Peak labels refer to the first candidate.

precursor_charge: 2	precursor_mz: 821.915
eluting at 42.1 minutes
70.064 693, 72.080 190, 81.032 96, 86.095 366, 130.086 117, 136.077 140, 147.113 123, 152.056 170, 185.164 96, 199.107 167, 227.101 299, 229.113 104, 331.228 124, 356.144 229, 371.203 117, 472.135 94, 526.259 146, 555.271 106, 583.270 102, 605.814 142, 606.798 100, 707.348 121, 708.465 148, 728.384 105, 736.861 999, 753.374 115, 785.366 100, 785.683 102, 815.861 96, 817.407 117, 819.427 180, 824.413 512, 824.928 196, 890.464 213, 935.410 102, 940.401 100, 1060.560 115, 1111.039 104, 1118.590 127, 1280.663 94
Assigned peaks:
70.064	imm P
86.095	imm L/I
130.086	y1-17
147.113	y1
199.107	internal PE-28
227.101	internal PE
356.144	internal PEE
583.270	b6
736.861	y14(2+)
753.374	b8
819.427	y7
824.413	b9
890.464	y8
1060.560	y10
Best candidate: GLPEEGGIALADEMLK [90%]
PTMs: none; Elemental formula: C71H119N17O25S; Calculated mass: 1641.8284 Da; Bond coverage: 5 of 15; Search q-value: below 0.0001; Taxon: Pseudomonas putida; Order not fixed by the main ion series: G1-L2, P3-G6, G7-I8, L10-L15

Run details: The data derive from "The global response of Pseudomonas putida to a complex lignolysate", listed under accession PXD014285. Organism: Pseudomonas putida KT2440. Recorded for this sample: strain: KT2440; material: cell pellet; time: 10 hours. The peptides come from proteins digested with trypsin. Measurements were performed with 6550 iFunnel Q-TOF LC/MS as the instrument.